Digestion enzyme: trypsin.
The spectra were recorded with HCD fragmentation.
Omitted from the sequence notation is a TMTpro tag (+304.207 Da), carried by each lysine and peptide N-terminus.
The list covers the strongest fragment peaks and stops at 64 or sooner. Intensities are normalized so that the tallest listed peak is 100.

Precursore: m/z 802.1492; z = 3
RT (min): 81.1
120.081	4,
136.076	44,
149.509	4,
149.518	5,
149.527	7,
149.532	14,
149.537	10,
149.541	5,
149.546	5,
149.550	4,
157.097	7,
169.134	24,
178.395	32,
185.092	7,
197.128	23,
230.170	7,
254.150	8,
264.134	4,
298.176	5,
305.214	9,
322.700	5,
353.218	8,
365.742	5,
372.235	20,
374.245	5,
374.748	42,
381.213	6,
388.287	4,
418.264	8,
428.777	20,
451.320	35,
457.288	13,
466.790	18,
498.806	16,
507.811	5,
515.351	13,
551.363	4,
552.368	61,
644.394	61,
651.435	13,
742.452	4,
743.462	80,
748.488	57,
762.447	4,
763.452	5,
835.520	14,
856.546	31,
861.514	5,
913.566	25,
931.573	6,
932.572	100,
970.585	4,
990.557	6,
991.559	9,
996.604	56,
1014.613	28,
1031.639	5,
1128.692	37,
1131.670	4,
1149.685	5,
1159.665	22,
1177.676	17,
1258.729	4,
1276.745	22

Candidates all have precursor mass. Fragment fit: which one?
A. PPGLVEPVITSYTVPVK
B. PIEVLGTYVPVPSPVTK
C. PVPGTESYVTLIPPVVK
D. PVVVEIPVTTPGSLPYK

B, i.e. PIEVLGTYVPVPSPVTK.

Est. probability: 0.99
Annotation: 451.320 = y1 | 552.368 = y2 | 651.435 = y3 | 748.488 = y4 | 374.748 = y4^2+ | 835.520 = y5 | 418.264 = y5^2+ | 932.572 = y6 | 466.790 = y6^2+ | 1031.639 = y7 | 1128.692 = y8 | 515.351 = b2 | 644.394 = b3 | 743.462 = b4 | 856.546 = b5 | 913.566 = b6 | 1014.613 = b7 | 1177.676 = b8 | 1276.745 = b9 | 365.742 = y4-18^2+ | 507.811 = y7-17^2+ | 996.604 = b7-18 | 1159.665 = b8-18 | 1258.729 = b9-18 | 1149.685 = a8 | 157.097 = int(PS-28) | 169.134 = int(VP-28) | 185.092 = int(PS) | 197.128 = int(VP) | 298.176 = int(PVT) | 381.213 = int(PVPS) | 136.076 = Y immonium | 305.214 = whole tag